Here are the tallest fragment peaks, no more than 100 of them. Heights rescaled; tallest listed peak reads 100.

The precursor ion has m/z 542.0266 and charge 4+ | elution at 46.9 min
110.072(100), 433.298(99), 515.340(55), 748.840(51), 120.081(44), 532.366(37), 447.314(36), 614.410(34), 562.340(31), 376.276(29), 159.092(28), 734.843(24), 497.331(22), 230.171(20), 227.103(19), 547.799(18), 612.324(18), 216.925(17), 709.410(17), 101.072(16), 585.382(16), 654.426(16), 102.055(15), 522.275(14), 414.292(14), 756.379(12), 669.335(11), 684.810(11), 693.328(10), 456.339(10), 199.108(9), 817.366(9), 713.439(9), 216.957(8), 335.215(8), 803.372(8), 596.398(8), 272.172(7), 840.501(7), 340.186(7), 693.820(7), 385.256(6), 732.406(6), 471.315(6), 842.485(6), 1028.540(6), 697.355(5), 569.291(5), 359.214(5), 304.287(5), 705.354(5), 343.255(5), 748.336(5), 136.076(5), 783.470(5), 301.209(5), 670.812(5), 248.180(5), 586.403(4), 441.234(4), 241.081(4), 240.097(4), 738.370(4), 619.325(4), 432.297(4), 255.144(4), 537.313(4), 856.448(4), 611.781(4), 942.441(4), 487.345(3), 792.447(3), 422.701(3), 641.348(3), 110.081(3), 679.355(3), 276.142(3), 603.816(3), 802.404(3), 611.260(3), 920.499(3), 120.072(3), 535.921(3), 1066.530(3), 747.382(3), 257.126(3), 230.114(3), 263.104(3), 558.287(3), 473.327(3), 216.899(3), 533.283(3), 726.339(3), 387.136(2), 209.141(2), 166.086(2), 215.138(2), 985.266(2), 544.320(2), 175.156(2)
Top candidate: [+229.1629]-EYFSWEGAFQHVGK[+229.1629] with a sodium ion in place of a proton (+21.982 Da) (unlocalised)
Assignment confidence: good
Observed mass: 2164.077 Da
Labelled peaks: immonium Q = 101.072 | immonium E = 102.055 | immonium H = 110.072 | immonium F = 120.081 | immonium Y = 136.076 | immonium W = 159.092 | intact tag = 230.171 | y4++ = 335.215 | b1+ = 359.214 | y1+ = 376.276 | y2+ = 433.298 | y3-NH3+ = 515.340 | b2+ = 522.275 | y3+ = 532.366 | y9-NH3++ = 603.816 | y9++ = 612.324 | a3+ = 641.348 | b3+ = 669.335 | y10++ = 705.354 | b4-H2O+ = 738.370 | b4+ = 756.379 | b11++ = 817.366

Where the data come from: The sample derives from Rattus norvegicus. Conditions of this sample: material: adenohypophysis; multiplexed conditions: negative control and GnRH (gonadorelin) treated. Proteins were digested with trypsin. How were the spectra acquired? On Q Exactive HF, using HCD.